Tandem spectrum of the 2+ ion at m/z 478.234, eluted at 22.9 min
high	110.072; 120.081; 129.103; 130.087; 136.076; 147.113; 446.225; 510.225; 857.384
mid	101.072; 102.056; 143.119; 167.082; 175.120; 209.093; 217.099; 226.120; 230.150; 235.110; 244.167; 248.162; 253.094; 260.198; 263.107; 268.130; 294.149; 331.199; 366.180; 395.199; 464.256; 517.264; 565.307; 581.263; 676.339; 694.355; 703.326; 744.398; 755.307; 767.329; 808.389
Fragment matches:
101.072: immonium Q
120.081: immonium F
129.103: y1-H2O
130.087: y1-NH3
147.113: y1
230.150: y2-CH4SO
235.110: a2
263.107: b2
294.149: y2
464.256: y4
565.307: y5
676.339: y6-NH3
744.398: y7-CH4SO
808.389: y7
Possible sequences:
  FDQTGLM(ox)K	0.99
Monoisotopic mass: 954.4481 Da; Bond coverage: 6 of 7; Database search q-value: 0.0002; Taxon: Homo sapiens; Neutral mass: 954.453 Da; Residues the ladder does not order: G5-L6
Likely interfering peptide: NKEDQYDHLDAADM(ox)TK (4+), giving y2 248.162, y3 395.199, y4 510.225, y5 581.263, y7 767.329

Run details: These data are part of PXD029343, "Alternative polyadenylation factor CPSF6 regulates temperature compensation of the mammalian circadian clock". The sample was taken from Homo sapiens. Experimental condition: strain: U-2 OS; material: cells. Digestion: trypsin. Instrument: Q Exactive HF; fragmentation: HCD.